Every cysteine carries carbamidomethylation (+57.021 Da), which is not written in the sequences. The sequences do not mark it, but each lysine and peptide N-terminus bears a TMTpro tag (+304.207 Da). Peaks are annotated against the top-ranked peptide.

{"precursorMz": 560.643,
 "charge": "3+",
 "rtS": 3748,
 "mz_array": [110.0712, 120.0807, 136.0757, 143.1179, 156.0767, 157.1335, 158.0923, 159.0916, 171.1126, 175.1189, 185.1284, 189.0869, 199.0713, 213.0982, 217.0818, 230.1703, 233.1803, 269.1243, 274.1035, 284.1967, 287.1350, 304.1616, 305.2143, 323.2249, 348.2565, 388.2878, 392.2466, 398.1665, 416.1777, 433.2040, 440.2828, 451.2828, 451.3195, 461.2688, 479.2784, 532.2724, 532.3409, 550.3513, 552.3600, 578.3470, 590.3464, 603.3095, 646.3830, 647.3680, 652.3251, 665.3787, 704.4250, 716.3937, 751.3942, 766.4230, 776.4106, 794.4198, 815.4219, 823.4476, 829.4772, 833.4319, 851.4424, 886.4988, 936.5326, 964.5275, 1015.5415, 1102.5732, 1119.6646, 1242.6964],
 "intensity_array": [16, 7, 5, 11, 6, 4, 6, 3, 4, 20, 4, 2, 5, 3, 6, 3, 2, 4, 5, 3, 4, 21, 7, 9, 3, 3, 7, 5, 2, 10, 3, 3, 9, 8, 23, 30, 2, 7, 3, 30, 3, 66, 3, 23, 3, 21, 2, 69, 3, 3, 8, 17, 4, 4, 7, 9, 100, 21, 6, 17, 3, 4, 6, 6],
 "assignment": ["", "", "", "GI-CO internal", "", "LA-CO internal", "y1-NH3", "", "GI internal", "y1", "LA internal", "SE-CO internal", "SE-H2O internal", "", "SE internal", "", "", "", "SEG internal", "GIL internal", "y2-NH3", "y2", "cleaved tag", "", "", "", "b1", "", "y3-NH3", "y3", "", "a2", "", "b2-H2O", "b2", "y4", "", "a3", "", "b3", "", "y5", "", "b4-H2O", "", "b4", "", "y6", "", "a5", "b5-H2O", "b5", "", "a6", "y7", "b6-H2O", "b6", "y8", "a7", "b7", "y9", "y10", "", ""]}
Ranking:
1. SSVSEGILAVEER [secure, 99%]
PTMs: only the fixed ones
Matched intensity: 84%
Precursor neutral mass: 1678.907 Da

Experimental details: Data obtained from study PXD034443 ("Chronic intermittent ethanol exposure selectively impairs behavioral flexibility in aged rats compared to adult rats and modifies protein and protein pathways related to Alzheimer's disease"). The sample was prepared from Rattus norvegicus. Sample conditions: material: hippocampus; time: aged (70 weeks old at start); tmt mix: ethanol gavage and water gavage rats; fraction: 15. Proteins were proteolysed with trypsin. The spectra were recorded on Q Exactive HF.